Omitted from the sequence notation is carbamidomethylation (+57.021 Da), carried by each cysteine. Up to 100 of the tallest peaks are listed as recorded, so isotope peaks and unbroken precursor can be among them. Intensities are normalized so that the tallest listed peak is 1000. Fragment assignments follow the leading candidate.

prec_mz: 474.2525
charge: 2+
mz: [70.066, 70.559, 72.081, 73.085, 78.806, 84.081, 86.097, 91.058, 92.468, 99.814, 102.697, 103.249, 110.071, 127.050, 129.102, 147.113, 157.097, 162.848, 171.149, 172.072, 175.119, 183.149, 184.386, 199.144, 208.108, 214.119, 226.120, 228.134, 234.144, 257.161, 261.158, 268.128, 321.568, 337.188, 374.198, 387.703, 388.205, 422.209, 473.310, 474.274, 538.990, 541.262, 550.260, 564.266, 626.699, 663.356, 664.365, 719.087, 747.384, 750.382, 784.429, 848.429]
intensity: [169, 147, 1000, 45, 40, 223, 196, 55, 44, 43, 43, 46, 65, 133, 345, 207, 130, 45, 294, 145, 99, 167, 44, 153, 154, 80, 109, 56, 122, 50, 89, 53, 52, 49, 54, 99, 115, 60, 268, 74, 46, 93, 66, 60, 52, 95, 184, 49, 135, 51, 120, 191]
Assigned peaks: V immonium (72.081), a2 (129.102), K-NH3 immonium (84.081), y1 (147.113), L/I immonium (86.097), y8 (848.429), b2 (157.097), y8-CH4SO (784.429), y5 (663.356), b3 (214.119), y4 (550.260), y3 (422.209), y2-H2O (257.161), V immonium isotope (73.085)
Top candidate: VGGALQM[Oxidation]QK
Confidence: firm
Precursor error: -0.2 ppm
Intensity explained: 43%
Cleavages seen: 7 of 8
Protein: TonB-dependent siderophore receptor (Fjoh_4221, A5FC34)
Protein positions: 596-604
Termini: one end was not made by the enzyme
Stretches of unproven order: M7-Q8

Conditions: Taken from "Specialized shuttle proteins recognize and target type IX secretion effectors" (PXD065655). Species of origin: Flavobacterium johnsoniae. Conditions of this sample: strain: CJ1827 (streptomycin-resistant derivative of ATCC 17061); material: cell lysate; medium: Casitone Yeast Extract (CYE); extract: anti-GFP co-immunoprecipitation after DSSO cross-linking. The digesting enzyme was trypsin. Mass spectrometer used: Q Exactive Plus. Where isotope peaks gave a fragment's charge, it was converted to its singly charged m/z.